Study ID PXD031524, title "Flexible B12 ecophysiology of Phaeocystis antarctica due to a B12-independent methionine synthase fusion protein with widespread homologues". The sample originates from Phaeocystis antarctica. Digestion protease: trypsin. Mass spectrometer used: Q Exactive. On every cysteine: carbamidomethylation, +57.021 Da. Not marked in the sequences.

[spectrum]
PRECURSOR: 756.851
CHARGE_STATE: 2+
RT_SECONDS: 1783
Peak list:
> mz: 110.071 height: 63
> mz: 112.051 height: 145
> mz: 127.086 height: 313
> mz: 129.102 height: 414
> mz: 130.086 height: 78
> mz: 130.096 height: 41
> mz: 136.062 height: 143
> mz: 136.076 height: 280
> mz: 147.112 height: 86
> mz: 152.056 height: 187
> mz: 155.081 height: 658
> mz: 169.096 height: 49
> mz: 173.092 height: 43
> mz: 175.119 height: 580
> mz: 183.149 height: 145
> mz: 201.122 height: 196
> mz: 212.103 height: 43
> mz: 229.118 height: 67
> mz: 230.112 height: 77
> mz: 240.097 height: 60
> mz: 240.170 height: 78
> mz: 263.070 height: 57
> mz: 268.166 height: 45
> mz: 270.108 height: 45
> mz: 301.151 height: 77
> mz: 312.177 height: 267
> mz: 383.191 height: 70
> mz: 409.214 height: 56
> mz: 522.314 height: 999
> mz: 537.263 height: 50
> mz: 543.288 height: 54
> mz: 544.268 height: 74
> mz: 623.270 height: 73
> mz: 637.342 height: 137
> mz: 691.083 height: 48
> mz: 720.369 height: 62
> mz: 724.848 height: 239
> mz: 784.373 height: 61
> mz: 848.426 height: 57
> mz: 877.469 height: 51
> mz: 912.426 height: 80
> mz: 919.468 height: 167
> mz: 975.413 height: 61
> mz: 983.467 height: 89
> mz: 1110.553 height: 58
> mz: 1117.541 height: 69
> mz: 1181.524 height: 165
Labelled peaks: 175.119 [y1 +R]; 312.177 [y2 +H]; 522.314 [y4 +PI]; 637.342 [y5 +D]; 784.373 [y6 +M[Oxidation]]; 912.426 [y7 +Q]; 983.467 [y8 +A]; 623.270 [y10²⁺ +DM[Oxidation]]; 155.081 [b2 +GP]; 268.166 [b3 +I]; 383.191 [b4 +D]; 919.468 [y8-CH4SO]; 537.263 [b6-CH4SO]; 127.086 [a2]; 240.170 [a3]; 724.848 [prec-CH4SO²⁺]; 201.122 [ID-CO internal]; 229.118 [ID internal]; 263.070 [DM[Oxidation] internal]; 110.071 [imm H]
Peptide matches:
  GPIDM[Oxidation]AQM[Oxidation]DPIHR - 0.99
Formula: C62H101N19O21S2; Monoisotopic mass: 1511.6861 Da; Matched intensity: 62%; Species: Phaeocystis antarctica; Measured neutral mass: 1511.687 Da